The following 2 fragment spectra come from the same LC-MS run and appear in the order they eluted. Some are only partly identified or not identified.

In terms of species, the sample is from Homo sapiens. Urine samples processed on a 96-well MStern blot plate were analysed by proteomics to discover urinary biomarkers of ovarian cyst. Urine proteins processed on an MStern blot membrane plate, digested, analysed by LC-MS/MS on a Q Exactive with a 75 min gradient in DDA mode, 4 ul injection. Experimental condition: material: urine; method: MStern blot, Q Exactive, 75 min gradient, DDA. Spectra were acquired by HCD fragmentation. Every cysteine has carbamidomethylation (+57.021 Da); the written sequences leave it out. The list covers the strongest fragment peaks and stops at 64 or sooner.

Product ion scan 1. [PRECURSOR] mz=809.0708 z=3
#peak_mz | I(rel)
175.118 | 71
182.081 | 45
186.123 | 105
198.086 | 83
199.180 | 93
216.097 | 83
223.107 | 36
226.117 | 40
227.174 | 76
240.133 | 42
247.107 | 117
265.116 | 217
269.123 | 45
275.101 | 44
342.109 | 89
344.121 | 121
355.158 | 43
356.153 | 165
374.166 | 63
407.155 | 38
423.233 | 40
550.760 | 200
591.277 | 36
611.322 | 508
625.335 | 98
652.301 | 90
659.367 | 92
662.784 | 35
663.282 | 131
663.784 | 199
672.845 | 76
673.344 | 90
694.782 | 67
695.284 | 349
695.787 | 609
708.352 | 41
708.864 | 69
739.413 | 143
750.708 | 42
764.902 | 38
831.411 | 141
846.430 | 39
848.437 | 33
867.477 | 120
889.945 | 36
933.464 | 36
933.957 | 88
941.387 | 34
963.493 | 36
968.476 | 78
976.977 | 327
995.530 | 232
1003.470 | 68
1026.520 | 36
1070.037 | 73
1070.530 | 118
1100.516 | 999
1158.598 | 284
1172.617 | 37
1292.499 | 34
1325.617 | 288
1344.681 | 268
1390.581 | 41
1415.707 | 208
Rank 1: ASQSVSSSYLAWYQQ[Deamidated]KPGLAPR - 75% / ASQSVSSSYLAWYQ[Deamidated]QKPGLAPR - 10%
Positional isomers that this scan does not fully resolve.
What each peak is (best match): 175.12 is y1; 867.48 is y8; 995.53 is y9; 1158.60 is y10; 1344.68 is y11; 672.85 is y11(2+); 1415.71 is y12; 708.35 is y12(2+); 764.90 is y13(2+); 846.43 is y14(2+); 889.95 is y15(2+); 933.46 is y16(2+); 976.98 is y17(2+); 1026.52 is y18(2+); 1070.04 is y19(2+); 374.17 is b4; 968.48 is y17-NH3(2+); 269.12 is b3-H2O; 356.15 is b4-H2O; 673.34 is y11(2+) iso1; 1070.53 is y19(2+) iso1

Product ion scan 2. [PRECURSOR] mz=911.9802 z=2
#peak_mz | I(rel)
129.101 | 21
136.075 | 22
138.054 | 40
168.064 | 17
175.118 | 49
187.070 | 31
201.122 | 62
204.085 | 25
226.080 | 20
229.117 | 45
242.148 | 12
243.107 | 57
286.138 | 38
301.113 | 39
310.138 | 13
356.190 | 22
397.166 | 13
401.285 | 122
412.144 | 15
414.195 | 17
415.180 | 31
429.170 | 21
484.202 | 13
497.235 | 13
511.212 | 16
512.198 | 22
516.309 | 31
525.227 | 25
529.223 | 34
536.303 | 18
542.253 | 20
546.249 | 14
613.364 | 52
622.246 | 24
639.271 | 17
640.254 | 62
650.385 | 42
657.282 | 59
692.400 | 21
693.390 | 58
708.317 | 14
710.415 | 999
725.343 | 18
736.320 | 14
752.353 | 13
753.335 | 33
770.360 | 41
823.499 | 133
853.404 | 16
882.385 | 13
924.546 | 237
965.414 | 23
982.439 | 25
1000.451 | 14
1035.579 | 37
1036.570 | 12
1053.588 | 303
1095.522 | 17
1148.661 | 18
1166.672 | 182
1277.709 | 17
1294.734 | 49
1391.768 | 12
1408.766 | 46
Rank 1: DLGENQLETLPPDLLR - 99%
What each peak is: 175.12 is y1; 401.29 is y3; 516.31 is y4; 613.36 is y5; 710.42 is y6; 823.50 is y7; 924.55 is y8; 1053.59 is y9; 1166.67 is y10; 1294.73 is y11; 1408.77 is y12; 229.12 is b2; 286.14 is b3; 415.18 is b4; 529.22 is b5; 657.28 is b6; 770.36 is b7; 1000.45 is b9; 692.40 is y6-H2O; 693.39 is y6-NH3; 1035.58 is y9-H2O; 1036.57 is y9-NH3; 1148.66 is y10-H2O; 1277.71 is y11-NH3; 397.17 is b4-H2O; 511.21 is b5-H2O; 512.20 is b5-NH3; 639.27 is b6-H2O; 640.25 is b6-NH3; 752.35 is b7-H2O; 753.34 is b7-NH3; 882.39 is b8-NH3; 982.44 is b9-H2O; 1095.52 is b10-H2O; 201.12 is a2; 187.07 is GE internal; 242.15 is QL internal; 243.11 is NQ internal; 301.11 is GEN internal; 310.14 is PPD internal; 356.19 is NQL internal; 414.20 is LGEN internal; 429.17 is GENQ internal; 536.30 is PPDLL internal